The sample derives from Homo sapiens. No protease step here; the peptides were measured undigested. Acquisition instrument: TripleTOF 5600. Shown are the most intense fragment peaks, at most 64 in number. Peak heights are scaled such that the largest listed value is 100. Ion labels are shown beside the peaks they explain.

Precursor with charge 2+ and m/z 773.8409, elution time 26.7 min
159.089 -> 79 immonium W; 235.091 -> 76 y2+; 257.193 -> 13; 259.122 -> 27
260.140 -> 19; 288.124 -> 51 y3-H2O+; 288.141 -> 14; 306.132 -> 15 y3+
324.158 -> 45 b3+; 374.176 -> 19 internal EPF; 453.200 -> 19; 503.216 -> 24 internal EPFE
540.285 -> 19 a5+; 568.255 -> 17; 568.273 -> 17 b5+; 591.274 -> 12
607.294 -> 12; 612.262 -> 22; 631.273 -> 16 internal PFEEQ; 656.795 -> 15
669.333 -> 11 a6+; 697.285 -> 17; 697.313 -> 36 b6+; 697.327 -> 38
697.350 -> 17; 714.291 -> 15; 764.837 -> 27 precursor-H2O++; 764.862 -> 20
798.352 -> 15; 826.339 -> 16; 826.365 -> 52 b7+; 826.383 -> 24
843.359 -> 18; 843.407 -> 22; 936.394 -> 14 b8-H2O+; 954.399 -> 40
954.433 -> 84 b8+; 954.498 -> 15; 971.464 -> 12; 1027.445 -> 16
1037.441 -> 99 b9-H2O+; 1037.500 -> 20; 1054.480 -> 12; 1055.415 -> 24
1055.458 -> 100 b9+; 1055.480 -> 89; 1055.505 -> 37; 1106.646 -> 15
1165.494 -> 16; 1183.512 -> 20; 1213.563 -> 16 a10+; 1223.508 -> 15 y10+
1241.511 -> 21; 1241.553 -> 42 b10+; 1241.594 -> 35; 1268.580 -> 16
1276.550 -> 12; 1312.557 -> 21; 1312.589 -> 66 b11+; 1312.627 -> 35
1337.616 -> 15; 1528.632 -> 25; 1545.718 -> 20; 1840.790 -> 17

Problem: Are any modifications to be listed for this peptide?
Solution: No, there is none to report.

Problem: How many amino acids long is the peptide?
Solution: Number of residues: 13.

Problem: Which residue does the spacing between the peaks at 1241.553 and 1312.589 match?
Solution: The distance between the peaks is 71.036, which fits the residue mass of alanine (A), 71.037.

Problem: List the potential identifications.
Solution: {"PPEPFEEQTWATD": 0.99}